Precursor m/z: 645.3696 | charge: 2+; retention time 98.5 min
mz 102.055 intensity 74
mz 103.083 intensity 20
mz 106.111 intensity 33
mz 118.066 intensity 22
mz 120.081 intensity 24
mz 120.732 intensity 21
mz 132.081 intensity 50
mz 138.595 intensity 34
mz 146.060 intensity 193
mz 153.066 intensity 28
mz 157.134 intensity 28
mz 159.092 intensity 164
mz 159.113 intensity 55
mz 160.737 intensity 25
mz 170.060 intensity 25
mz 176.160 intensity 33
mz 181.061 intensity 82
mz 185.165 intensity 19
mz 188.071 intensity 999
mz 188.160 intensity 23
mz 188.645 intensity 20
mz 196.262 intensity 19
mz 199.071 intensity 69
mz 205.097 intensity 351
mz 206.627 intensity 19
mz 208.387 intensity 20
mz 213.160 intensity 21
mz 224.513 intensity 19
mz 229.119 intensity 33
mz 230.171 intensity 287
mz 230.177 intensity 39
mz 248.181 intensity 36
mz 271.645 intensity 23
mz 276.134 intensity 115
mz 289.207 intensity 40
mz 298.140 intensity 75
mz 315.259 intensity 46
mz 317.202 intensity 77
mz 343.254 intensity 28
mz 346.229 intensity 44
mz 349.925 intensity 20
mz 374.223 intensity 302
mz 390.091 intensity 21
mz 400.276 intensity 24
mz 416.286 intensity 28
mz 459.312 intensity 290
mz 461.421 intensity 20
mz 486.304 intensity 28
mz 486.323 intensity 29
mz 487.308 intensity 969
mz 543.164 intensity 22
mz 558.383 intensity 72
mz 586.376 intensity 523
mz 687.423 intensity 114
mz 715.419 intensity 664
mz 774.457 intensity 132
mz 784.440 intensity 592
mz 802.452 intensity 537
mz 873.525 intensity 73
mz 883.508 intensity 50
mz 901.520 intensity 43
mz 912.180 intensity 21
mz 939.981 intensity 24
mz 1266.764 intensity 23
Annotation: 102.06 [immonium E], 159.09 [immonium W], 185.17 [internal-IV-CO], 205.10 [y(1)], 213.16 [internal-IV], 229.12 [internal-VE], 230.17 [whole tag], 276.13 [y(2)], 289.21 [a(1)], 317.20 [b(1)], 346.23 [a(2)], 374.22 [b(2)], 459.31 [a(3)], 487.31 [b(3)], 558.38 [a(4)], 586.38 [b(4)], 687.42 [a(5)], 715.42 [b(5)], 774.46 [a(6)], 784.44 [b(6)-H2O], 802.45 [b(6)], 873.53 [a(7)], 883.51 [b(7)-H2O], 901.52 [b(7)]
First choice: [+229.1629]-SGIVESVLAW [firm]
Monoisotopic mass: 1288.7230 Da
Matched intensity: 70%
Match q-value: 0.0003
Protein match: DNA topoisomerase 2 (Top2, P15348)
Protein positions: 386-395
Organism: Drosophila melanogaster
Residues the ladder does not order: none

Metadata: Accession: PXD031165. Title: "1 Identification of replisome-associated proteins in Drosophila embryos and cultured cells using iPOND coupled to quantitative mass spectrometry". organism=Drosophila melanogaster. Recorded for this sample: material: whole embryos; time: 3-5 h after egg laying (post-MZT); extract: iPOND streptavidin pull-down of EdU-labelled nascent chromatin; multiplexed conditions: EdU pulse and thymidine chase replicates. The proteins were cleaved with trypsin. Fragmentation mode: HCD.